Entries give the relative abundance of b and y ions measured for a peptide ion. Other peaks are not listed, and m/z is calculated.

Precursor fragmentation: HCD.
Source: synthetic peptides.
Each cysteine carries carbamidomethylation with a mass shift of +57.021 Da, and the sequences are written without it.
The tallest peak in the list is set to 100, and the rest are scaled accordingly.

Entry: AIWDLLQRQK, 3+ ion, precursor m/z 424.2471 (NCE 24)
185.128 6 b2
393.253 7 y6²⁺
450.767 8 y7²⁺
543.806 100 y8²⁺
559.331 4 y4
600.348 4 y9²⁺
672.415 3 y5
785.499 3 y6
900.526 2 y7

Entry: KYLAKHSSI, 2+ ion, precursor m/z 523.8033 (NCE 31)
110.071 13 H immonium
132.102 11 y1
219.134 19 y2
292.166 26 b2
405.250 15 b3
414.740 17 b7²⁺
443.225 81 y4
458.256 25 b8²⁺
476.287 21 b4
571.320 30 y5
604.382 17 b5
642.357 59 y6
755.441 100 y7
918.504 89 y8

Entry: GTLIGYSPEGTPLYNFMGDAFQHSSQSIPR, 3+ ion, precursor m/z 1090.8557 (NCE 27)
272.160 25 b3
385.245 10 b4
442.266 7 b5
472.288 4 y4
600.346 1 y5
605.329 7 b6
629.320 6 y11²⁺
687.378 4 y6
692.361 10 b7
715.345 3 y13²⁺
774.410 7 y7
780.865 1 y14²⁺
854.399 4 y15²⁺
911.469 9 y8
992.952 4 y17²⁺
1039.528 4 y9
1076.526 3 b11
1098.021 51 y19²⁺
1148.544 6 y20²⁺
1177.055 16 y21²⁺
1186.596 3 y10
1241.576 3 y22²⁺
1257.633 9 y11
1290.103 100 y23²⁺
1292.594 7 b24²⁺
1333.619 54 y24²⁺
1372.660 1 y12
1415.151 16 y25²⁺
1429.682 6 y13
1443.656 46 b27²⁺
1500.203 3 y27²⁺
1560.722 4 y14
1707.791 3 y15
1821.834 1 y16

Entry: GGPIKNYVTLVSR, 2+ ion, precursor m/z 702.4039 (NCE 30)
175.119 14 y1
212.103 44 b3
262.151 7 y2
325.187 16 b4
361.219 3 y3
453.282 5 b5
474.303 4 y4
540.314 20 y9²⁺
567.325 10 b6
575.351 14 y5
645.382 26 y11²⁺
674.420 23 y6
730.388 5 b7
829.457 5 b8
837.483 31 y7
930.504 4 b9
951.526 100 y8
1079.621 52 y9
1192.705 7 y10

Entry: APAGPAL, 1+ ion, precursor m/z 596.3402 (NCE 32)
132.102 2 y1
169.097 53 b2
203.139 8 y2
240.134 13 b3
297.156 44 b4
300.192 100 y3
357.213 65 y4
394.208 27 b5
428.250 7 y5
465.246 41 b6
525.303 74 y6